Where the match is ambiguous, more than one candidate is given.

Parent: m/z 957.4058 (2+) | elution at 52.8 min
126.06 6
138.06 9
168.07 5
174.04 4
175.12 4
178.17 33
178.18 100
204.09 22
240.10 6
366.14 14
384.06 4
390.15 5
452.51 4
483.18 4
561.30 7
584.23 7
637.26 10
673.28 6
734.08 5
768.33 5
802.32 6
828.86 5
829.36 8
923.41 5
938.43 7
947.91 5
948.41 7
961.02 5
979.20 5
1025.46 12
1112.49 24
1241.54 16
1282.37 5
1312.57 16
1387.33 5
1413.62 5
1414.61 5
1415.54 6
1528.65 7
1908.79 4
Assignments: 175.12 (y1 +R); 561.30 (y5); 938.43 (y8 +DDF); 1025.46 (y9 +S); 1112.49 (y10 +S); 1241.54 (y11 +E); 1312.57 (y12 +A); 1413.62 (y13 +T); 1528.65 (y14 +D); 828.86 (y15 2+ +Q); 673.28 (b6); 802.32 (b7 +E); 240.10 (b2-H2O); 483.18 (b4-H2O); 584.23 (b5-H2O); 948.41 (precursor-H2O 2+); 829.36 (y15 2+ isotope); 1414.61 (y13 isotope)
Interpretation: EQQDTAESSDDFGSQ[Deamidated]LR
Posterior probability: 0.90
Alternative assignments: nothing close
Error: +2.5 ppm
Backbone bonds with an ion: 10 of 16
Neutral mass: 1912.797 Da
Residues whose order the peaks leave open: E1-Q2, D10-F12, G13-L16

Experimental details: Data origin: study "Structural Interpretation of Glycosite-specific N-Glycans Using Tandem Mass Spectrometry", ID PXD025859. Recorded for this sample: organism: Mus musculus; material: brain; treatment: fucosidase. Proteins were cut into peptides with trypsin. Tandem mass spectra were obtained on Orbitrap Fusion Lumos by means of HCD fragmentation.